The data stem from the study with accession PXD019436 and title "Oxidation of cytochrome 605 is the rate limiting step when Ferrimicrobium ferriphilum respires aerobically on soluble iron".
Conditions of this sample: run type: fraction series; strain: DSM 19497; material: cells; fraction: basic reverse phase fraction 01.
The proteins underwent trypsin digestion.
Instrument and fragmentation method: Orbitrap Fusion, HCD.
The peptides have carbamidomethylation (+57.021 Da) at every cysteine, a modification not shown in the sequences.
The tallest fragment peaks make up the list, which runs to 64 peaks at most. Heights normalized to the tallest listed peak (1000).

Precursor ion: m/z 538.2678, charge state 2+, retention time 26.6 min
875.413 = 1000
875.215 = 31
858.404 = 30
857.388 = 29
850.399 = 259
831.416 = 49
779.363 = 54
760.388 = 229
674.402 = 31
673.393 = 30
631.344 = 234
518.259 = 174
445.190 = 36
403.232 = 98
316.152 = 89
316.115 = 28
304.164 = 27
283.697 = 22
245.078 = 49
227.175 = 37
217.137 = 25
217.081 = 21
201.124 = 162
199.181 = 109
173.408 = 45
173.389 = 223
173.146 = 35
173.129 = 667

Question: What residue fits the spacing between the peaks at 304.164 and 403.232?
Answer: Observed 99.068, residue mass 99.068, matched to valine (V).

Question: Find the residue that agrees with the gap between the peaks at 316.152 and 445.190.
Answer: Difference 129.038, in line with glutamate (E) (residue mass 129.043).

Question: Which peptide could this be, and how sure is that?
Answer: SLDELDVER
ID confidence: 99%

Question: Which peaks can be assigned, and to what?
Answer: 304.164 is y2 +ER, 403.232 is y3 +V, 518.259 is y4 +D, 631.344 is y5 +L, 760.388 is y6 +E, 875.413 is y7 +D, 201.124 is b2 +SL, 316.152 is b3 +D, 445.190 is b4 +E, 173.129 is a2, 217.081 is internal DE-CO, 245.078 is internal DE

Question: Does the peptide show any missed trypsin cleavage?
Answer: No, none.

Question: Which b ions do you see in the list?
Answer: b2, b3 and b4.

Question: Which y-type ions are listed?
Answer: y2, y3, y4, y5, y6 and y7.